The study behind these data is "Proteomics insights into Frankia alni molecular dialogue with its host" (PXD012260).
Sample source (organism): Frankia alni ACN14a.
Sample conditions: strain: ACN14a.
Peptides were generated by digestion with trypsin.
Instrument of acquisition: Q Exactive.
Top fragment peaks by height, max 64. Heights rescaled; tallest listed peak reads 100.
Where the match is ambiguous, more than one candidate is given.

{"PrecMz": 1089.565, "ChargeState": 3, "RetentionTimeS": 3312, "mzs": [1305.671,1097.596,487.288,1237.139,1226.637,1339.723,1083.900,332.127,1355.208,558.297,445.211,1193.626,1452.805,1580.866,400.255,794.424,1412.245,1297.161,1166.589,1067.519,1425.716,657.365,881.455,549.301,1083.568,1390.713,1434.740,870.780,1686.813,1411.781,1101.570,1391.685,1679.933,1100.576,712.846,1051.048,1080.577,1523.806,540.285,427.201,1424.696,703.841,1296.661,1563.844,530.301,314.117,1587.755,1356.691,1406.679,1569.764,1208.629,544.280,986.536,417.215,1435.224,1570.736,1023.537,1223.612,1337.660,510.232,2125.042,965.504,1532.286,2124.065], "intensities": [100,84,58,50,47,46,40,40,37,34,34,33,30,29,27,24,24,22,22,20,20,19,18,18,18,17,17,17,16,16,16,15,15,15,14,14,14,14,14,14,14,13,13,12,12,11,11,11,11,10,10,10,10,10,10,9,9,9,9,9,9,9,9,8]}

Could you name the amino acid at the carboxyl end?
Residue: lysine (K).

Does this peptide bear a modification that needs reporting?
The answer is no.

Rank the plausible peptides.
EAMLLVHSGEVGNSYVQLLEPLREDSPVGK
How sure: high, 99%

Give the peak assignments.
b3-H2O+ at 314.117; b3+ at 332.127; y4+ at 400.255; a4+ at 417.215; b4-H2O+ at 427.201; b4+ at 445.211; y5+ at 487.288; a5+ at 530.301; b5-H2O+ at 540.285; y10++ at 549.301; b5+ at 558.297; b6+ at 657.365; b14-H2O++ at 703.841; b14++ at 712.846; b7+ at 794.424; b8+ at 881.455; y19++ at 1051.048; b10+ at 1067.519; y10-NH3+ at 1080.577; p-H2O+++ at 1083.568; p-H2O+++ M+1 at 1083.900; y10+ at 1097.596; y20++ at 1100.576; b11+ at 1166.589; y22++ at 1193.626; y11-H2O+ at 1208.629; b12+ at 1223.612; y11+ at 1226.637; y23++ at 1237.139; y24-H2O++ at 1296.661; y24-NH3++ at 1297.161; y24++ at 1305.671; b13+ at 1337.660; y12+ at 1339.723; y25++ at 1355.208; b25++ at 1390.713; b14-H2O+ at 1406.679; b14+ at 1424.696; b26-NH3++ at 1425.716; y13+ at 1452.805; b28++ at 1532.286; y14-NH3+ at 1563.844; b15-NH3+ at 1570.736; y14+ at 1580.866; b15+ at 1587.755; y15+ at 1679.933; b16+ at 1686.813